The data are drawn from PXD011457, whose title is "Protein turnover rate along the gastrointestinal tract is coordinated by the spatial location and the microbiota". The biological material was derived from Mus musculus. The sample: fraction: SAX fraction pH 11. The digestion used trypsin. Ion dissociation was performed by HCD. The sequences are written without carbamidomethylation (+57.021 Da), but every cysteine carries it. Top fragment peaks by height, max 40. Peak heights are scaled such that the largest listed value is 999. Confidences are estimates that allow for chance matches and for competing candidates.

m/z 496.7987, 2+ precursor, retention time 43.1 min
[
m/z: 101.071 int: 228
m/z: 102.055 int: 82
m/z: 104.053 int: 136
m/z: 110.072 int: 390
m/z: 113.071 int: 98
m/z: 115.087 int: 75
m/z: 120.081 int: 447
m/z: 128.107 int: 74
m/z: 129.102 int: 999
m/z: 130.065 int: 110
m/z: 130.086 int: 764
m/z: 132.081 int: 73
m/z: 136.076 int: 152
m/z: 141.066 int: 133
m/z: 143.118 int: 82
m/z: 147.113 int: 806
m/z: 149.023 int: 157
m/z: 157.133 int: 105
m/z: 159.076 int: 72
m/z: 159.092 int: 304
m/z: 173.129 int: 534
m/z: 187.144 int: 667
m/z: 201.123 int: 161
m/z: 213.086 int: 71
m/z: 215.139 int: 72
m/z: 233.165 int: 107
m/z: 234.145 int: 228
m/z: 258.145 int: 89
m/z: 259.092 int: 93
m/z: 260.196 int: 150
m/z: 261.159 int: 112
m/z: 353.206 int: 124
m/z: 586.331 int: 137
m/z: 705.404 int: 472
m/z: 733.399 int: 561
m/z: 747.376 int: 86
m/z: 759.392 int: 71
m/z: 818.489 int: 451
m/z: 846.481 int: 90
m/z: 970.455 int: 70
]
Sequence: TGIRTGFLK
Probability correct: 98%
PTMs: none | Elemental formula: C45H77N13O12 | Theoretical neutral mass: 991.5815 Da | Mass error: +1.4 ppm | Intensity explained: 53% | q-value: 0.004 | From protein: Protein phosphatase 1B (Ppm1b, P36993) | Position in protein: 104-112 | Organism: Mus musculus | Order not shown by the fragments: T1-G2, I3-G6
Ion assignments: 120.081 [immonium F], 129.102 [y1-H2O], 130.086 [y1-NH3], 141.066 [b2-H2O], 147.113 [y1], 159.076 [b2], 260.196 [y2], 586.331 [b6], 705.404 [a7], 733.399 [b7], 818.489 [a8], 846.481 [b8]